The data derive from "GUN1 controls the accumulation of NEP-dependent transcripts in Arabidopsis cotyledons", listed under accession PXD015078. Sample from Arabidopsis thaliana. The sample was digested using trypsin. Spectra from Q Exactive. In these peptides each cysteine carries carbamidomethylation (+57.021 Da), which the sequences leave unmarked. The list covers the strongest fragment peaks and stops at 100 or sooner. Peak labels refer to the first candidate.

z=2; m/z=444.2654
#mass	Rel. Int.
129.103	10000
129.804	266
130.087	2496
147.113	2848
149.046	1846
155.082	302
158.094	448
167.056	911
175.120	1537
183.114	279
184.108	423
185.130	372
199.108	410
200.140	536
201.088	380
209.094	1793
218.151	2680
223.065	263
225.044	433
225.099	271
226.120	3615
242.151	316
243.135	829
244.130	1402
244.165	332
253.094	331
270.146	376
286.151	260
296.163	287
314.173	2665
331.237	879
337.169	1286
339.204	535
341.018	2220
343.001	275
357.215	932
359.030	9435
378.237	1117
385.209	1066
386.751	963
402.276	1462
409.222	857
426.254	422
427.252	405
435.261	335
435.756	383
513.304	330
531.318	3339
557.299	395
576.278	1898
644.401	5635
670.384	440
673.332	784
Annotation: y(1)-H2O at 129.103, y(1)-NH3 at 130.087, y(1) at 147.113, int AI at 185.130, y(2)-H2O at 200.140, int EA at 201.088, y(2) at 218.151, b(2)-H2O at 226.120, int IE at 243.135, b(2) at 244.130, b(5)-H2O^2+ at 270.146, int IEA-H2O at 296.163, int IEA at 314.173, y(3) at 331.237, b(3)-H2O at 339.204, b(3) at 357.215, y(7)-NH3^2+ at 378.237, int EAIA at 385.209, y(7)^2+ at 386.751, y(4) at 402.276, precursor-H2O^2+ at 435.261, precursor-NH3^2+ at 435.756, y(5)-H2O at 513.304, y(5) at 531.318, b(5) at 557.299, y(6) at 644.401, b(6) at 670.384
Interpretation: DKIEAIAK
Reliability: 0.99
Modified residues: none
Formula: C39H70N10O13
Theoretical neutral mass: 886.5124 Da
Precursor error: +4.3 ppm
Share of listed intensity explained: 62%
Precursor neutral mass: 886.516 Da